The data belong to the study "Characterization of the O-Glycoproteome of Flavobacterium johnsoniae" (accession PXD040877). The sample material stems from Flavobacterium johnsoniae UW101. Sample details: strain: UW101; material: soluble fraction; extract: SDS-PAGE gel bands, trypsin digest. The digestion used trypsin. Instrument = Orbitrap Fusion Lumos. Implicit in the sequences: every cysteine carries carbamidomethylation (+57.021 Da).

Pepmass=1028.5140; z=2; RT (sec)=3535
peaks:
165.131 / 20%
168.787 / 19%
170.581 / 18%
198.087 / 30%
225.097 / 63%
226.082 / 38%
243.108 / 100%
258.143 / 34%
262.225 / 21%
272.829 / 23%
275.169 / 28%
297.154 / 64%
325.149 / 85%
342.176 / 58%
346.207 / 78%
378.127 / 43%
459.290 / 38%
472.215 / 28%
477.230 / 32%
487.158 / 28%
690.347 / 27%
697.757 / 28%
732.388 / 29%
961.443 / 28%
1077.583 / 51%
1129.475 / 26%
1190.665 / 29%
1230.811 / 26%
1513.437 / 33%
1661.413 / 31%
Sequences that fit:
#1 QNVFDDFIAAAEYLIAQK (confidence 90%)
PTMs: none | Calculated monoisotopic mass: 2055.0313 Da | From protein: prolyl oligopeptidase (Fjoh_1313, A5FKD2) | Order not shown by the fragments: Q1-N2, F4-F7, A9-L14, Q17-K18
Peak labels: 275.17 y2 +QK, 346.21 y3 +A, 459.29 y4 +I, 1077.58 y10, 1190.67 y11 +I, 243.11 b2 +QN, 342.18 b3 +V, 258.14 y2-NH3, 225.10 b2-H2O, 226.08 b2-NH3, 325.15 b3-NH3, 472.22 b4-NH3, 961.44 b8-H2O, 378.13 int FDD, 477.23 int AEYL